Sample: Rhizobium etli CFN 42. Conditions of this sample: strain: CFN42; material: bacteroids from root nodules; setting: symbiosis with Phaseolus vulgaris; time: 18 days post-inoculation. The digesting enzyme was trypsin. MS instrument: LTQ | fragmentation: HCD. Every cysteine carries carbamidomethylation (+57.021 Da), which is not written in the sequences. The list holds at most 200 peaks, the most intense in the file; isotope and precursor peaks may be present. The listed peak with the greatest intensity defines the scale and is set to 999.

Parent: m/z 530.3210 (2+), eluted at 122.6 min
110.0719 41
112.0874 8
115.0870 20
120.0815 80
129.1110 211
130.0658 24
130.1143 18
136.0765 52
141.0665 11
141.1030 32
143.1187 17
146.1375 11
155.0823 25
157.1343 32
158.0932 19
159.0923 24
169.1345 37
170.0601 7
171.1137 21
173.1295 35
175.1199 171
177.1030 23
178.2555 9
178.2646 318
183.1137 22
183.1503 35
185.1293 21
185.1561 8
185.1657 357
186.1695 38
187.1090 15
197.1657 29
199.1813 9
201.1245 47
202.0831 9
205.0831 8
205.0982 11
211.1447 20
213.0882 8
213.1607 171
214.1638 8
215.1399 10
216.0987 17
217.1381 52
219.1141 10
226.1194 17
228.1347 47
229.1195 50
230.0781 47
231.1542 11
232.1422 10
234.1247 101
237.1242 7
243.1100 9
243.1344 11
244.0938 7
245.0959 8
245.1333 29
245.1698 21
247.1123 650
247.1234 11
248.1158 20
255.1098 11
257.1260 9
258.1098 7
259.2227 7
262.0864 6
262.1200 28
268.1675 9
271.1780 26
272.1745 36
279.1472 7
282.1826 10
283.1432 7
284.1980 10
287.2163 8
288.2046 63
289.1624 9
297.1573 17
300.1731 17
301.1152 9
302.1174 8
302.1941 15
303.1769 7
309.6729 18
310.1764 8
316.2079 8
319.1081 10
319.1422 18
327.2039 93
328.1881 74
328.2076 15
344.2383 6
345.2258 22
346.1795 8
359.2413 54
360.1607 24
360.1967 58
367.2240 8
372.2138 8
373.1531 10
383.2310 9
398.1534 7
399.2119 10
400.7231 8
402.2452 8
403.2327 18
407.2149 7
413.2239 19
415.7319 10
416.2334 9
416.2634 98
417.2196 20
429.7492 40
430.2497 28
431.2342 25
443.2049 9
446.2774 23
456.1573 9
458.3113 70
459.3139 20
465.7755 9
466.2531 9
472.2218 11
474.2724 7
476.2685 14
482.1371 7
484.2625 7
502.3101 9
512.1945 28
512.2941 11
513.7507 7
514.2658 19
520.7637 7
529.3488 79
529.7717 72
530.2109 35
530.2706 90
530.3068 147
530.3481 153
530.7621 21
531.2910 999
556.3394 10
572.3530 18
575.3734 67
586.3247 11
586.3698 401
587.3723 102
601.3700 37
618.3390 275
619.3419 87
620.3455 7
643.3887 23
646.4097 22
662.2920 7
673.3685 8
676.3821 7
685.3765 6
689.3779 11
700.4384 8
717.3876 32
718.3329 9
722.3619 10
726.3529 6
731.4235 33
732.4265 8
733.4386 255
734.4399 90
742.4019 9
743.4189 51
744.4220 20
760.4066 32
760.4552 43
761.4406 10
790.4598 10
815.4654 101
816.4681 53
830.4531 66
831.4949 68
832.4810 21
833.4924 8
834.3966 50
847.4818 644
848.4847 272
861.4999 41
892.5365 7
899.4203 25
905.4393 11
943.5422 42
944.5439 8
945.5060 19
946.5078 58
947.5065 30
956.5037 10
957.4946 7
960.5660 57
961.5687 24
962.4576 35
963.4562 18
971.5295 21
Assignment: VLNFGAVAIR
Certainty: 0.99
Formula: C49H82N14O12
Error: +3.6 ppm
From protein: Hypothetical conserved protein (RHE_CH03486, Q2K4J4)
Residues: 206-215
Organism: Rhizobium etli
Neutral mass: 1058.627 Da
Peak identities: y1 (175.1199) | y2 (288.2046) | y3 (359.2413) | y4 (458.3113) | y6 (586.3698) | y7 (733.4386) | y7^2 (367.2240) | y8 (847.4818) | y9 (960.5660) | b2 (213.1607) | b3 (327.2039) | b4 (474.2724) | y1-NH3 (158.0932) | y2-NH3 (271.1780) | y8-NH3 (830.4531) | y8-NH3^2 (415.7319) | y9-NH3 (943.5422) | b5-NH3 (514.2658) | a2 (185.1657) | a4 (446.2774) | int GAV (228.1347) | int VAI (284.1980) | int NFG (319.1422) | imm. R-NH3 (112.0874) | imm. F (120.0815) | a2 isotope (186.1695) | b2 isotope (214.1638) | b3 isotope (328.2076) | y8-NH3^2 isotope (416.2334) | y4 isotope (459.3139) | y6 isotope (587.3723) | y7 isotope (734.4399) | y8 isotope (848.4847) | y9-NH3 isotope (944.5439) | y9 isotope (961.5687)